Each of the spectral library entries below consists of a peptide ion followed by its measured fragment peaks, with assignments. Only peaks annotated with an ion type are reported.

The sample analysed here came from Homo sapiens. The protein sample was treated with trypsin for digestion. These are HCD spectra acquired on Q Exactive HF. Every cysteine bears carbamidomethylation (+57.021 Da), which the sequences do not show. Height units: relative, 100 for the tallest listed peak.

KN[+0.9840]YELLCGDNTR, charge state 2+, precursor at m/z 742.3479
136.076 | 40.7 = imm(Y)
175.119 | 23.9 = y1
226.119 | 35.6 = b2-H2O
244.129 | 55.9 = b2
390.208 | 33.1 = y3
562.257 | 24.0 = y5
722.288 | 55.4 = y6
733.833 | 39.8 = p-NH3++
835.371 | 56.4 = y7
948.457 | 49.4 = y8
1077.497 | 41.4 = y9
1240.565 | 100.0 = y10
1355.591 | 78.5 = y11
ID confidence: almost certain

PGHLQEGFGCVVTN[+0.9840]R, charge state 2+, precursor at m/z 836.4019
175.119 | 99.8 = y1
290.145 | 40.2 = y2
292.140 | 100.0 = b3
377.229 | 34.7 = a4
391.195 | 31.0 = y3
405.226 | 54.3 = b4
533.285 | 33.2 = b5
662.324 | 27.2 = b6
759.362 | 57.1 = y13++
806.385 | 36.7 = y7
1010.475 | 81.0 = y9
1139.516 | 56.1 = y10
1250.553 | 38.2 = y11-NH3
1267.574 | 79.2 = y11
1380.662 | 51.6 = y12
ID confidence: almost certain

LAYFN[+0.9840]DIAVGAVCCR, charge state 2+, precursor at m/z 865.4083
120.081 | 26.9 = imm(F)
136.076 | 96.2 = imm(Y)
157.133 | 13.4 = a2
175.119 | 15.0 = y1
185.128 | 27.0 = b2
283.144 | 40.9 = internal YF-CO
311.139 | 14.4 = internal YF
348.191 | 48.1 = b3
378.129 | 19.2 = internal FN[+0.9840]D
495.179 | 17.4 = y3
541.192 | 12.3 = internal YFN[+0.9840]D
594.247 | 15.0 = y4
665.287 | 11.5 = y5
722.307 | 95.8 = y6
821.375 | 55.1 = y7
892.413 | 80.0 = y8
1005.497 | 53.6 = y9
1120.523 | 19.8 = y10
1235.552 | 100.0 = y11
1382.619 | 40.2 = y12
ID confidence: almost certain